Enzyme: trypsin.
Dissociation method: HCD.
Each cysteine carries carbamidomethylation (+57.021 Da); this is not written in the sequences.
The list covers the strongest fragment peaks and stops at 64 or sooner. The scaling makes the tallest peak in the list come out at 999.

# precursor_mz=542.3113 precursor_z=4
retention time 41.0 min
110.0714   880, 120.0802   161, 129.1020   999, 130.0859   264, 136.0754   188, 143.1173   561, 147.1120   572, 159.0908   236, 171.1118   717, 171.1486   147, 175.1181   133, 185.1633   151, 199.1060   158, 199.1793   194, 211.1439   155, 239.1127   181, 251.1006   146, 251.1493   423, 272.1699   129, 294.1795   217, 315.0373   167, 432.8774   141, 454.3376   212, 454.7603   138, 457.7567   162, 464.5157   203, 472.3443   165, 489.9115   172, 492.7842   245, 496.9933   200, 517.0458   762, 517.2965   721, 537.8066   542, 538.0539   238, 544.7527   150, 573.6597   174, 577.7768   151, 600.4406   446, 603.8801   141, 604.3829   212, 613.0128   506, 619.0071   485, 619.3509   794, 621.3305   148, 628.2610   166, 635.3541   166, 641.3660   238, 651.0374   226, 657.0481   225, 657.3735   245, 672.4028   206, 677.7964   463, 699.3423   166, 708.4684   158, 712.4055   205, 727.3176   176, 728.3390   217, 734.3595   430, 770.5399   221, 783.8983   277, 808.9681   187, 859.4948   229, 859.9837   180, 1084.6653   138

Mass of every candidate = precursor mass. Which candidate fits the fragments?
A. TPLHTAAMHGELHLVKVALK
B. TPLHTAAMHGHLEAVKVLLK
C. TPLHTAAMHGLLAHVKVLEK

Best fit: B
b and y ions matched to peaks: 9 for A, 15 for B and 8 for C.

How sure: 99%
Interpreted peaks: 147.1120: y1 | 472.3443: y4 | 600.4406: y5 | 770.5399: y7 | 603.8801: y11^2 | 672.4028: y12^2 | 808.9681: y15^2 | 859.4948: y16^2 | 619.0071: y17^3 | 464.5157: y17^4 | 492.7842: y18^4 | 517.0458: y19^4 | 199.1060: b2 | 621.3305: b6 | 577.7768: b11^2 | 734.3595: b14^2 | 489.9115: b14^3 | 783.8983: b15^2 | 129.1020: y1-H2O | 130.0859: y1-NH3 | 454.3376: y4-H2O | 294.1795: b3-H2O | 171.1118: a2 | 537.8066: parent-H2O^4 | 538.0539: parent-NH3^4 | 110.0714: imm. H | 517.2965: y19^4 M+1